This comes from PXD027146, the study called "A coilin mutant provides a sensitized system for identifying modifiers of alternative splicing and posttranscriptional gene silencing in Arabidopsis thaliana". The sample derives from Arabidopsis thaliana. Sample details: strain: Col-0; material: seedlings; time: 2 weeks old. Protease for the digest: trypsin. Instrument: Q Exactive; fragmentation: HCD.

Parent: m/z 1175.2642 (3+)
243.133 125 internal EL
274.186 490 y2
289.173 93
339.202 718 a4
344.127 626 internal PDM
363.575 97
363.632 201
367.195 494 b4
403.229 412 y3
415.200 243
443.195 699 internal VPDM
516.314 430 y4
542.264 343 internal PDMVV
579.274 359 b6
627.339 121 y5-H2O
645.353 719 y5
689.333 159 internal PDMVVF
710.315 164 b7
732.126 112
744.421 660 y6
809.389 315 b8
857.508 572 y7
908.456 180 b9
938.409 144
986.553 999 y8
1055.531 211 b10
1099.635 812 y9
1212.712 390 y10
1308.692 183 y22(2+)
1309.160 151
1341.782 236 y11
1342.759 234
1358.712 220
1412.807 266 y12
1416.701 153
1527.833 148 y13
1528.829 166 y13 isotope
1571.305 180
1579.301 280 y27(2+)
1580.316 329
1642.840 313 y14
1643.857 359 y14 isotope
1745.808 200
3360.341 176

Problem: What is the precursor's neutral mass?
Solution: Take the m/z, subtract 1.00728, multiply what remains by 3, and you get 3522.771 Da.

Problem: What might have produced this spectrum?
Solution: {"[-17.0265]-QVGVPDMVVFLNKEDQVDDAELLELVELEVR": 0.99}

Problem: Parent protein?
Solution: Elongation factor Tu, chloroplastic (TUFA, P17745), residues 192 to 222 (not unique: other genes encoding it, 2).

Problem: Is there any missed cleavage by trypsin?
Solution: After K13; 1 in total.

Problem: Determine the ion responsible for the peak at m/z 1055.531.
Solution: The ion b10 gives the peak at m/z 1055.531; it corresponds to the first 10 residues (QVGVPDMVVF), charge 1+.

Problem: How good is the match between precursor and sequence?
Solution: Theoretical m/z 1175.2674; mass error -2.7 ppm.